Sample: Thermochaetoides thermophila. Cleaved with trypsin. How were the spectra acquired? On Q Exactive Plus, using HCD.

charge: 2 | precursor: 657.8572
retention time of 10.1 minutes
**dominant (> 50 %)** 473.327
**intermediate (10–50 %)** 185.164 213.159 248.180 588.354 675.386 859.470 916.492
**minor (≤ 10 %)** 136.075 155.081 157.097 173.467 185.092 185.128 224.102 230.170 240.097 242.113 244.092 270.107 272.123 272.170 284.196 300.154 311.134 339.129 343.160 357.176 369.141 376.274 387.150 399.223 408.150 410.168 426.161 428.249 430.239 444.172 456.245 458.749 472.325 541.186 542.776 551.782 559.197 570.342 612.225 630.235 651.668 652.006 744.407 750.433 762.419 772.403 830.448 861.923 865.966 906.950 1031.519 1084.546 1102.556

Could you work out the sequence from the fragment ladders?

For the precursor at m/z 657.8572 in charge state 2+, the neutral mass is 1313.700 Da.

We read the y series from the C-terminus, starting from water plus a proton (19.018):
y1 376.274: +357.256 = K(+229.16)
y2 473.327: +97.053 = P
y3 588.354: +115.027 = D
y4 675.386: +87.032 = S
y5 762.419: +87.033 = S
y6 859.470: +97.051 = P
y7 916.492: +57.022 = G
y8 1031.519: +115.027 = D
y9 1102.556: +71.037 = A
From the final y ion to the full peptide (MH+): 212.15 = a mass that would fit L/I + V

From a start of one proton (1.007), the b ions read from the N-terminal end:
b2 213.159: +212.152 = a mass that would fit L/I + V
b3 284.196: +71.037 = A
b4 399.223: +115.027 = D
b5 456.245: +57.022 = G

So far the sequence reads [212.152]ADGPSSDPK[+229.1629], with masses in place of the unread parts.

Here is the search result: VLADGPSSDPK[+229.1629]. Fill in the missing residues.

VL accounts for the 212.152 gap (calc. 212.152).
The whole peptide comes to 1313.703 Da, against 1313.700 measured.

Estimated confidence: 99%
Peaks accounted for:
y2: 473.327
b2: 213.159
a2: 185.164
y6: 859.470
y7: 916.492
y4: 675.386
y3: 588.354
y6^2: 430.239
y5: 762.419
y8: 1031.519
y9: 1102.556
internal PSSD: 387.150
y1: 376.274
y7^2: 458.749
cleaved tag: 230.170
internal LAD: 300.154
b3: 284.196
b4: 399.223
internal GP: 155.081
internal GPS: 242.113
internal PSS: 272.123
internal ADG: 244.092
y9-H2O: 1084.546
internal PS: 185.092
internal LADG: 357.176
y9^2: 551.782
a5: 428.249
y9-H2O^2: 542.776
y3-H2O: 570.342
internal PS-CO: 157.097
internal GPS-H2O: 224.102
y5-H2O: 744.407
b5: 456.245
internal LA: 185.128
internal DGP: 270.107